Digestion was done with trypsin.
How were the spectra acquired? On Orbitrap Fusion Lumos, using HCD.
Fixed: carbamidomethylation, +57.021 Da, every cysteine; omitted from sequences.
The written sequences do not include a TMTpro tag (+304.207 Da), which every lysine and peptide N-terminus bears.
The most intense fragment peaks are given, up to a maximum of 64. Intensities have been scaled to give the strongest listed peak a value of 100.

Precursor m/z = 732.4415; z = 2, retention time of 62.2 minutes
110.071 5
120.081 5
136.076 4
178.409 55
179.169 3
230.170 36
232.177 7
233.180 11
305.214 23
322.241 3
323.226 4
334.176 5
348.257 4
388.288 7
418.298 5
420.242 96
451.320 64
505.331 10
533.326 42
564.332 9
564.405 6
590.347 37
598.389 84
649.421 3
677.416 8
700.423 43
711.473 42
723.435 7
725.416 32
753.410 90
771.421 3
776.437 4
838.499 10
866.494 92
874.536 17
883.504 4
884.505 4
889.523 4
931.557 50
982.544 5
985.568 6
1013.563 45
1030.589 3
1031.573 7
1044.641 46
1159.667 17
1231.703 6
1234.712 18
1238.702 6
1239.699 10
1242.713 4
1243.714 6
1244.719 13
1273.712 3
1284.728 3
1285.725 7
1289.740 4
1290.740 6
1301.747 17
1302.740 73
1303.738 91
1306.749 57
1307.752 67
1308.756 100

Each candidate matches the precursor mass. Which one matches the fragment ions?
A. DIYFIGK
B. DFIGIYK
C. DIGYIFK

The answer is C, DIGYIFK. b and y ions with a match: 6 for A, 4 for B and 12 for C.

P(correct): 0.99
Assignments: imm F = 120.08, imm Y = 136.08, cleaved tag = 305.21, IGY internal = 334.18, b1 = 420.24, y1 = 451.32, a2 = 505.33, b2 = 533.33, b3 = 590.35, y2 = 598.39, y3 = 711.47, parent-H2O++ = 723.44, a4 = 725.42, b4 = 753.41, a5 = 838.50, b5 = 866.49, y4 = 874.54, y5 = 931.56, a6 = 985.57, b6 = 1013.56, y6 = 1044.64